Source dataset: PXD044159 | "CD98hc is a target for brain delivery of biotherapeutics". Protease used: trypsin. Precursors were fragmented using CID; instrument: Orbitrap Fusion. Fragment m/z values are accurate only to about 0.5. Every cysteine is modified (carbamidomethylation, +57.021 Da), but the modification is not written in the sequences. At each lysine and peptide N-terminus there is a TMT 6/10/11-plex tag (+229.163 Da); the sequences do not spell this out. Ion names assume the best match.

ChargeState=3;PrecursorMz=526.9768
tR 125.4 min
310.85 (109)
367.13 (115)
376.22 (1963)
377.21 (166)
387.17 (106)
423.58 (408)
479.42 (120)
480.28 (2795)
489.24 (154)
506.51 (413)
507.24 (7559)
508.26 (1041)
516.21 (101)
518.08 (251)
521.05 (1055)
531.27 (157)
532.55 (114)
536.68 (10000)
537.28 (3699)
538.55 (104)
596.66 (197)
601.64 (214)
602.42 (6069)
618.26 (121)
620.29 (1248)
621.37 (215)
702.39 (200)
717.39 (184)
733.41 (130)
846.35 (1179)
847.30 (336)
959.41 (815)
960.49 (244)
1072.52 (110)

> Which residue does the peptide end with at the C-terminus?
Lysine (K)

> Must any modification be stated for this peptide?
The answer is no.

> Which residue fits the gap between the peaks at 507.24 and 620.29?
The spacing comes out at 113.05. That corresponds to leucine or isoleucine (L/I), residue mass 113.08.

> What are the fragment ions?
376.22 -> y1, 507.24 -> y2, 620.29 -> y3, 531.27 -> b3, 618.26 -> b4, 846.35 -> b6, 423.58 -> b6^2, 959.41 -> b7, 480.28 -> b7^2, 1072.52 -> b8, 536.68 -> b8^2, 602.42 -> b9^2, 521.05 -> p-18^3, 377.21 -> y1 13C, 508.26 -> y2 13C, 621.37 -> y3 13C, 847.30 -> b6 13C, 960.49 -> b7 13C

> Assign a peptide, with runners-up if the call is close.
DVSSVELLMK
Posterior probability: 99%
Other candidates: none close

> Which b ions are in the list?
b3, b4, b6, b7, b8 and b9.